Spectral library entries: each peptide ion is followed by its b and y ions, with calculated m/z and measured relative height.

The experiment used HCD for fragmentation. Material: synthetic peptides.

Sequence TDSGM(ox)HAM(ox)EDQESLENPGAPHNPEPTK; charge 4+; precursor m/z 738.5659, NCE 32
147.113;9 <y1>,217.082;46 <b2>,248.160;5 <y2>,304.114;3 <b3>
345.213;40 <y3>,382.196;3 <y11+++>,411.709;4 <y7++>,432.155;2 <b8++>
460.235;25 <y8++>,524.265;9 <y10++>,554.190;17 <b10++>,571.309;36 <y5>
572.791;100 <y11++>,618.219;14 <b11++>,629.812;24 <y12++>,645.230;4 <b6>
682.740;6 <b12++>,685.352;26 <y6>,694.334;16 <y13++>,716.267;7 <b7>
726.256;3 <b13++>,750.876;9 <y14++>,794.392;17 <y15++>,822.410;6 <y7>
858.913;8 <y16++>,863.302;8 <b8>,912.394;5 <y25+++>,919.463;73 <y8>
922.942;4 <y17++>,980.456;3 <y18++>,990.500;8 <y9>,992.345;7 <b9>
1047.522;14 <y10>,1107.372;14 <b10>,1144.575;53 <y11>,1235.430;7 <b11>
1258.617;8 <y12>

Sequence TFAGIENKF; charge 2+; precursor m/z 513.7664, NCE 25
166.086;69 <y1>,249.123;50 <b2>,294.181;5 <y2>,320.160;11 <b3>
377.182;4 <b4>,389.708;3 <y7++>,408.224;11 <y3>,431.227;7 <b8++>
463.243;5 <y8++>,490.266;4 <b5>,537.267;10 <y4>,650.351;7 <y5>
707.372;35 <y6>,778.409;100 <y7>,861.446;20 <b8>,925.478;4 <y8>

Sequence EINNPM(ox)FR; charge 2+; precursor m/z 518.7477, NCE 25
175.119;6 <y1>,243.134;12 <b2>,283.641;7 <y4++>,322.187;9 <y2>
340.663;3 <y5++>,357.177;5 <b3>,397.684;6 <y6++>,469.223;8 <y3>
471.220;4 <b4>,566.276;100 <y4>,568.273;1 <b5>,680.318;19 <y5>
794.361;46 <y6>,862.376;1 <b7>

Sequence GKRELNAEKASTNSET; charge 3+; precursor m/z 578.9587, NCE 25
120.066;53 <y1>,249.108;8 <y2>,336.140;5 <y3>,342.225;1 <b3>
349.701;1 <b6++>,385.219;3 <b7++>,449.741;5 <b8++>,450.183;1 <y4>
471.267;1 <b4>,513.788;6 <b9++>,549.307;9 <b10++>,551.231;1 <y5>
584.352;2 <b5>,592.823;6 <b11++>,643.347;6 <b12++>,698.394;3 <b6>
700.368;41 <b13++>,743.884;62 <b14++>,769.432;2 <b7>,775.376;1 <y14++>
808.405;100 <b15++>,837.395;2 <y8>,898.474;4 <b8>,966.437;1 <y9>
1026.569;1 <b9>,1037.475;1 <y10>

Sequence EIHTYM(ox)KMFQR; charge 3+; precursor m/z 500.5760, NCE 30
175.119;22 <y1>,243.134;4 <b2>,291.147;5 <y4++>,303.178;16 <y2>
355.194;6 <y5++>,380.193;12 <b3>,428.712;12 <y6++>,450.246;100 <y3>
481.241;6 <b4>,510.244;14 <y7++>,560.768;40 <y8++>,581.286;96 <y4>
629.297;52 <y9++>,709.381;24 <y5>,791.339;5 <b6>,856.417;4 <y6>
1019.480;4 <y7>

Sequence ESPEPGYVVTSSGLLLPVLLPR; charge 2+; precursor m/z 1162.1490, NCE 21
175.119;1 <y1>,217.082;1 <b2>,272.172;24 <y2>,385.256;13 <y3>
443.177;9 <b4>,498.340;7 <y4>,540.230;2 <b5>,597.251;1 <b6>
694.461;74 <y6>,760.315;15 <b7>,807.545;26 <y7>,859.383;22 <b8>
920.629;12 <y8>,941.064;76 <y18++>,958.452;14 <b9>,1033.713;3 <y9>
1054.112;100 <y20++>,1059.499;6 <b10>,1090.735;11 <y10>,1146.531;5 <b11>
1177.767;9 <y11>,1233.563;5 <b12>,1264.799;11 <y12>,1290.585;2 <b13>
1365.846;20 <y13>,1403.669;7 <b14>,1464.915;20 <y14>,1516.753;10 <b15>
1563.983;11 <y15>,1629.837;21 <b16>,1825.958;2 <b18>,1881.121;7 <y18>

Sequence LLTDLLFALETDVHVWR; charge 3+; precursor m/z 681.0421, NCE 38
175.119;94 <y1>,227.175;100 <b2>,299.166;6 <y4++>,348.701;8 <y5++>
361.198;32 <y2>,443.250;32 <b4>,456.738;7 <y7++>,460.267;35 <y3>
577.801;11 <y9++>,597.326;52 <y4>,696.394;88 <y5>,811.421;33 <y6>
912.469;65 <y7>,1041.511;77 <y8>,1154.595;58 <y9>,1225.632;59 <y10>
1372.701;33 <y11>

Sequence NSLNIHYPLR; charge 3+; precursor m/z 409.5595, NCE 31
175.119;41 <y1>,193.132;6 <y3++>,202.082;7 <b2>,274.663;4 <y4++>
288.203;9 <y2>,315.166;10 <b3>,343.193;62 <y5++>,385.256;100 <y3>
399.735;16 <y6++>,456.756;40 <y7++>,513.298;14 <y8++>,548.319;95 <y4>
556.814;10 <y9++>,685.378;61 <y5>,798.462;10 <y6>,912.505;10 <y7>

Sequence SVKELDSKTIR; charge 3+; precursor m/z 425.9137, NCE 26
175.119;20 <y1>,187.108;12 <b2>,259.176;2 <y4++>,288.203;4 <y2>
302.692;95 <y5++>,360.206;2 <y6++>,389.251;42 <y3>,416.748;9 <y7++>
444.245;10 <b4>,481.269;13 <y8++>,517.346;3 <y4>,545.317;100 <y9++>
557.329;3 <b5>,594.851;3 <y10++>,604.378;6 <y5>,672.356;37 <b6>
719.405;4 <y6>,832.489;5 <y7>,961.531;3 <y8>

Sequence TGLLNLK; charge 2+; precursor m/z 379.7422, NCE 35
147.113;41 <y1>,159.076;50 <b2>,244.166;3 <y4++>,260.197;48 <y2>
272.160;12 <b3>,300.708;3 <y5++>,329.218;4 <y6++>,374.240;60 <y3>
487.324;100 <y4>,600.408;43 <y5>,657.429;87 <y6>

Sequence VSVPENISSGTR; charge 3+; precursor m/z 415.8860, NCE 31
175.119;45 <y1>,187.108;15 <b2>,254.130;3 <y5++>,276.167;1 <y2>
286.176;3 <b3>,333.188;20 <y3>,383.229;4 <b4>,420.220;55 <y4>
480.741;7 <y9++>,507.252;100 <y5>,512.271;5 <b5>,573.791;4 <y11++>
620.336;6 <y6>,626.314;11 <b6>,734.379;7 <y7>,739.398;1 <b7>
863.422;5 <y8>,960.474;3 <y9>

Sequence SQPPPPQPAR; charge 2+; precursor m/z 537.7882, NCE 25
175.119;1 <y1>,216.098;13 <b2>,333.190;3 <y6++>,381.716;2 <y7++>
430.243;100 <y8++>,665.373;3 <y6>,762.426;4 <y7>,859.478;16 <y8>

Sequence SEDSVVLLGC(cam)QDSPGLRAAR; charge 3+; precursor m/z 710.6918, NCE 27
175.119;2 <y1>,217.082;17 <b2>,332.109;11 <b3>,370.730;2 <y7++>
414.246;13 <y8++>,419.141;10 <b4>,518.209;6 <b5>,615.804;10 <y11++>
617.278;6 <b6>,644.315;89 <y12++>,700.857;51 <y13++>,730.362;5 <b7>
757.399;66 <y14++>,806.933;100 <y15++>,827.485;5 <y8>,856.467;18 <y16++>
899.983;18 <y17++>,900.467;13 <b9>,957.497;42 <y18++>